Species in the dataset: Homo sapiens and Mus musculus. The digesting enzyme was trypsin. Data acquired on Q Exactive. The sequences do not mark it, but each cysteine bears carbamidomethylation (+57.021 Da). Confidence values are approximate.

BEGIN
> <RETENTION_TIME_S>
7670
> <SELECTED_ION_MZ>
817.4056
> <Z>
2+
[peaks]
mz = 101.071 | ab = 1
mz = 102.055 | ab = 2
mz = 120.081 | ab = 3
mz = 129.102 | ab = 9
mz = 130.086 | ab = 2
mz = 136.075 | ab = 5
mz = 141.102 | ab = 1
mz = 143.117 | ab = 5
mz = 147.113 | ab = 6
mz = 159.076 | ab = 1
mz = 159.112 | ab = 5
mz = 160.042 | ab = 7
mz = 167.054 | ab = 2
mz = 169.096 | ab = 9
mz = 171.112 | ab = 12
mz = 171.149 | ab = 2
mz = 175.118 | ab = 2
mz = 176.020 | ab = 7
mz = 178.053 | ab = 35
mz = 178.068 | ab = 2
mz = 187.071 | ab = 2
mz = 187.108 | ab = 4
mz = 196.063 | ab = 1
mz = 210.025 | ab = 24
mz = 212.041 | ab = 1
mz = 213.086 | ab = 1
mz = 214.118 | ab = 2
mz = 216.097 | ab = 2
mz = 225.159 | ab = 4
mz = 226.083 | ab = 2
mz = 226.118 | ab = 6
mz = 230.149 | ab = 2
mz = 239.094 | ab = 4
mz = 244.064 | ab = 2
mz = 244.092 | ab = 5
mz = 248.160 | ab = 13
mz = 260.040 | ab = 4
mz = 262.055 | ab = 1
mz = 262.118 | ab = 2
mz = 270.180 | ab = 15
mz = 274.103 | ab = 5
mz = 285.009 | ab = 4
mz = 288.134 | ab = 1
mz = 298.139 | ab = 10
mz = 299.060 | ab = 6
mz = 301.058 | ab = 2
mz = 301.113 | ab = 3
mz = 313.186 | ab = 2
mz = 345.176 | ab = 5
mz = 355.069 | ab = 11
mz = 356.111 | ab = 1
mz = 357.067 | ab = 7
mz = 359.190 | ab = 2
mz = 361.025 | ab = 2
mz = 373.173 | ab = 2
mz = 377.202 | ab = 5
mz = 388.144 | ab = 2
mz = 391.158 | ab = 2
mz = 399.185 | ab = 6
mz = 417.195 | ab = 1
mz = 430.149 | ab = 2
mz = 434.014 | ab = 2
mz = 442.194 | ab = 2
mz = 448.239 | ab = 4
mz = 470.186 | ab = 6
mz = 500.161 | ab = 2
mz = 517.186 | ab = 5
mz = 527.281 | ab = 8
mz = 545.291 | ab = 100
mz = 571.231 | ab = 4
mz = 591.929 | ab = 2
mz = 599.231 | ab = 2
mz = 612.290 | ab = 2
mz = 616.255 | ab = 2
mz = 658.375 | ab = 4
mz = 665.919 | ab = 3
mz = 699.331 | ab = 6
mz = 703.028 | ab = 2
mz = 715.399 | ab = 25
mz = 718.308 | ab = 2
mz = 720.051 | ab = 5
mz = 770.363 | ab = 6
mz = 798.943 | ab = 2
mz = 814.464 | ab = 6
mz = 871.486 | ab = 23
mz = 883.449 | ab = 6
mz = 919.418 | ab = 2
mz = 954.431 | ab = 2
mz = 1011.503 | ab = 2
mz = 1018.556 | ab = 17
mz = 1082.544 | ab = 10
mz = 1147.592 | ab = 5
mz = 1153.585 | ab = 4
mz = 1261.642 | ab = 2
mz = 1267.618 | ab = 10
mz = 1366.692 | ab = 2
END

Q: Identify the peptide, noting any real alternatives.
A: VSGENEFGVGIPAETK
Confidence in the match: 99%
Could also be: none found

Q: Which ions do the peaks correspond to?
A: y5 (545.291), y7 (715.399), y9 (871.486), y10 (1018.556), internal VGI (270.180), y2 (248.160), internal GI (171.112), internal PAE (298.139), y1-H2O (129.102), b2-H2O (169.096), y5-H2O (527.281), b3-H2O (226.118), y8 (814.464), y1 (147.113), b5-NH3 (470.186), internal PAET (399.185), y3 (377.202), a2 (159.112), internal EN (244.092), a4 (345.176), y11 (1147.592), internal SGE (274.103), internal GI-CO (143.117), y6 (658.375), b2 (187.108), y4 (448.239), imm F (120.081), internal GEN (301.113), b6-NH3 (599.231), y3-H2O (359.190), internal SGEN (388.144), y1-NH3 (130.086), imm E (102.055), internal GE (187.071), internal GVG (214.118), b6 (616.255), internal EN-H2O (226.083), internal EN-CO (216.097), y12 (1261.642), internal NEF (391.158), b4 (373.173), b9 (919.418), y2-H2O (230.149), internal GE-CO (159.076)

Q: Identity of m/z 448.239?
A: m/z: 448.239 | Ion: y4 | Description: the last 4 residues (AETK), charge 1+

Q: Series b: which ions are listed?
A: b2, b4, b6 and b9.

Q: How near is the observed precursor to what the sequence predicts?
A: The deviation from the calculated m/z of 817.4070 is -1.8 ppm.